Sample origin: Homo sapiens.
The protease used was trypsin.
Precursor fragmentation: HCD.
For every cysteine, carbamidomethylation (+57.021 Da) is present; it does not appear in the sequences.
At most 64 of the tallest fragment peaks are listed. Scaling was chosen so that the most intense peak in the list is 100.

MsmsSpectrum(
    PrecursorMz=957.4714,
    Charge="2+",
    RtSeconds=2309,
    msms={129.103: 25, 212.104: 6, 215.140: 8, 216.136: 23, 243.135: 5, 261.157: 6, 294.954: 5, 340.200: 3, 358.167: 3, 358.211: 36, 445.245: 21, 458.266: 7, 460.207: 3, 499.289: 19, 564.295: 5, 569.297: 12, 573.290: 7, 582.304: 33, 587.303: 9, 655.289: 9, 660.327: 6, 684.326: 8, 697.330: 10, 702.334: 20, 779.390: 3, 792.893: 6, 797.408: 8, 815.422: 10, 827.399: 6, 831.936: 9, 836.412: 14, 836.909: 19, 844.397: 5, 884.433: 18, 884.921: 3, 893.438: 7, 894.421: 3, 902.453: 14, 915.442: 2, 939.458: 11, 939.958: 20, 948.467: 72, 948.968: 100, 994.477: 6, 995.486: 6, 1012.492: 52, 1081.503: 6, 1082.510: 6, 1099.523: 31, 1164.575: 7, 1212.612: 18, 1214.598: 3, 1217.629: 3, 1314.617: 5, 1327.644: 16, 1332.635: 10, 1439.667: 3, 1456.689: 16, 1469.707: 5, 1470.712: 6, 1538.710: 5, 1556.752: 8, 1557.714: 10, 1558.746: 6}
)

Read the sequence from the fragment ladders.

Taking the precursor at m/z 957.4714 with its charge of 2+, we get a neutral mass of 1912.928 Da.

y-ion series, C-terminus onward, starting at 19.018 (water plus a proton):
y2 261.157: +242.139 = a gap that could be E + L/I, or K + N
y3 358.211: +97.054 = P
y4 445.245: +87.034 = S
y5 582.304: +137.059 = H
y6 697.330: +115.026 = D
y7 844.397: +147.067 = F
y8 915.442: +71.045 = A
y9 1012.492: +97.050 = P
y10 1099.523: +87.031 = S
y11 1212.612: +113.089 = L/I
y12 1327.644: +115.032 = D
y13 1456.689: +129.045 = E
What is left from the last y ion to MH+: 457.25 = an unread stretch

b series read N-terminus first; origin at a proton (1.007):
b2 243.135: +242.128 = a gap that could be E + L/I, or K + N
b4 458.266: +215.131 = a gap that could be K + S
b5 587.303: +129.037 = E
b6 702.334: +115.031 = D
b7 815.422: +113.088 = L/I
b8 902.453: +87.031 = S
b 1217.629: +315.176 = an unread stretch
b 1469.707: +252.078 = a gap that could be D + H
b 1556.752: +87.045 = S
What remains between the final b ion and the whole peptide (MH+, less water)? 339.17 = an unread stretch

These singly charged ions give only part of the sequence: [242.128 Da][215.131 Da]EDLSPAFDHSP[242.139 Da]. L stands for leucine or isoleucine, which have the same mass.

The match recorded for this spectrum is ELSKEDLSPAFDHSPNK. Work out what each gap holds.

The gap of 242.128 is EL, calculated 242.127.
The gap of 215.131 is SK, calculated 215.127.
The gap of 242.139 is NK, calculated 242.138.
The peptide's calculated mass is 1912.917 Da.

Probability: 99%
Ions assigned: 261.157 y_2 | 358.211 y_3 | 445.245 y_4 | 582.304 y_5 | 697.330 y_6 | 844.397 y_7 | 915.442 y_8 | 1012.492 y_9 | 1099.523 y_10 | 1212.612 y_11 | 1327.644 y_12 | 1456.689 y_13 | 792.893 y_14++ | 836.412 y_15++ | 243.135 b_2 | 458.266 b_4 | 587.303 b_5 | 702.334 b_6 | 815.422 b_7 | 902.453 b_8 | 1217.629 b_11 | 1332.635 b_12 | 1469.707 b_13 | 1556.752 b_14 | 827.399 b_15++ | 129.103 y_1-H2O | 340.200 y_3-H2O | 564.295 y_5-H2O | 994.477 y_9-H2O | 1081.503 y_10-H2O | 1082.510 y_10-NH3 | 1439.667 y_13-NH3 | 569.297 b_5-H2O | 684.326 b_6-H2O | 797.408 b_7-H2O | 884.433 b_8-H2O | 1314.617 b_12-H2O | 1538.710 b_14-H2O | 215.140 a_2 | 948.467 parent-H2O++ | 948.968 parent-NH3++ | 212.104 internal PN | 216.136 internal SK | 460.207 internal SKED | 655.289 internal PAFDHS | 836.909 y_15++ isotope | 995.486 y_9-H2O isotope | 1470.712 b_13 isotope